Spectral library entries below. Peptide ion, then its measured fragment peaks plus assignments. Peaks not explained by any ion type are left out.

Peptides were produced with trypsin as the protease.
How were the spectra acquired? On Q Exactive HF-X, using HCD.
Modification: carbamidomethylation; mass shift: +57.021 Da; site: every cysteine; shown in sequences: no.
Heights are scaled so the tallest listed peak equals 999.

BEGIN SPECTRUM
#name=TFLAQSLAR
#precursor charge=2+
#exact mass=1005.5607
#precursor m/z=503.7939
| Peak m/z | intensity | Annotation |
| ---: | ---: | ---: |
| 101.073 | 117 | Imm-Q |
| 120.083 | 421 | Imm-F |
| 157.136 | 54 | internal-LA-CO |
| 175.121 | 85 | y1 |
| 185.131 | 43 | internal-LA |
| 221.131 | 999 | a2 |
| 246.159 | 36 | y2 |
| 249.127 | 438 | b2 |
| 362.212 | 83 | b3 |
| 415.241 | 35 | b4-H2O |
| 446.277 | 148 | y4 |
| 557.312 | 34 | y5-NH3 |
| 574.338 | 212 | y5 |
| 645.376 | 519 | y6 |
| 758.461 | 665 | y7 |
END SPECTRUM
Match confidence: almost certain, 99%